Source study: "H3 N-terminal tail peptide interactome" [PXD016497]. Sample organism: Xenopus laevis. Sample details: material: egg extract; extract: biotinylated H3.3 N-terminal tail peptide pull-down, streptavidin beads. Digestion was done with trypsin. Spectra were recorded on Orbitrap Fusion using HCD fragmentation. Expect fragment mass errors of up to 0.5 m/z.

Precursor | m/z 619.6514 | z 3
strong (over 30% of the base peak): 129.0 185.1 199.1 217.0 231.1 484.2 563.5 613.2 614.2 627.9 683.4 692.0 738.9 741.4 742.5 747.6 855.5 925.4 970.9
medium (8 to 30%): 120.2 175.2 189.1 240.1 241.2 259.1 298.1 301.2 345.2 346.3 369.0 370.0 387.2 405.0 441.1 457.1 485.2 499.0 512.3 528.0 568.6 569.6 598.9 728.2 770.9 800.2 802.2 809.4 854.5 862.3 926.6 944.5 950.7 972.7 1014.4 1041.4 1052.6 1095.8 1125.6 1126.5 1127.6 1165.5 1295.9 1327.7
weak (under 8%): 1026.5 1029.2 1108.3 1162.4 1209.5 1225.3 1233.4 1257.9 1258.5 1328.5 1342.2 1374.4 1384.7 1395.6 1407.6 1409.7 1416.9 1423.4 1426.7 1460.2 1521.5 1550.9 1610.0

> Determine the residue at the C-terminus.
R, arginine.

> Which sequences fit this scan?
{"(pyro)-QFSEQEEAALKEPIVR": "very high, 99%"}

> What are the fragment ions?
175.2 y1, 231.1 a2, 259.1 b2, 387.2 y3, 457.1 b4-H2O, 484.2 y4, 485.2 y4 13C, 499.0 y9^2, 563.5 y10^2, 613.2 y5, 627.9 y11^2, 692.0 y12^2, 741.4 y6, 800.2 y14^2, 854.5 y7, 925.4 y8, 926.6 y8 13C, 1125.6 y10, 1126.5 y10 13C

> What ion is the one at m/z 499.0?
It is y9^2 at m/z 499.0: the last 9 residues (AALKEPIVR), charge 2+.

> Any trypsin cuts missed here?
Uncut after K11; total 1.